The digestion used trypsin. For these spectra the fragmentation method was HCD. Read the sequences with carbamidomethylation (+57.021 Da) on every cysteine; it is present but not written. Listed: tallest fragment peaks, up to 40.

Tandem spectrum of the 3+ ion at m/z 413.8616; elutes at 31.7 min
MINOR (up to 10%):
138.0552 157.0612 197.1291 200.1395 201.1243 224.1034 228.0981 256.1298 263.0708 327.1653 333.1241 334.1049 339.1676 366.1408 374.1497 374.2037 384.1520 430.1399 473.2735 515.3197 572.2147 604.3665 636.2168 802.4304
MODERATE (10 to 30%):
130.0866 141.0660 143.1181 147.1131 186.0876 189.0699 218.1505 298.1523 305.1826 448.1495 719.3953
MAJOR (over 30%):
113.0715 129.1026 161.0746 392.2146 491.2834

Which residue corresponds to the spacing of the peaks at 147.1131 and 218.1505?
The step is 71.0374; alanine (A) has residue mass 71.0371 and matches it.

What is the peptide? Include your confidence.
GMGGAM(ox)DLVSSAK
Reliability: 98%

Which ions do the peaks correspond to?
y4: 392.2146
y5: 491.2834
a2: 161.0746
y1-18: 129.1026
y1: 147.1131
y3: 305.1826
y2: 218.1505
y7: 719.3953
y1-17: 130.0866
internal GGA: 186.0876
b2: 189.0699
internal M(ox)D: 263.0708
b7: 636.2168
y2-17: 201.1243
y6: 604.3665
y2-18: 200.1395
b5: 374.1497
internal AM(ox)D: 334.1049
y4-18: 374.2037
y5-18: 473.2735
internal GGAM(ox): 333.1241
b7-64: 572.2147
y8-64: 802.4304

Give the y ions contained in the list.
y1, y2, y3, y4, y5, y6 and y7.

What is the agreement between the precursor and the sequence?
From the calculated m/z, 413.8618, an error of -0.4 ppm follows.

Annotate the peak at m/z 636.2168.
Assignment for m/z 636.2168: b7, i.e. the first 7 residues (GMGGAMD), charge 1+.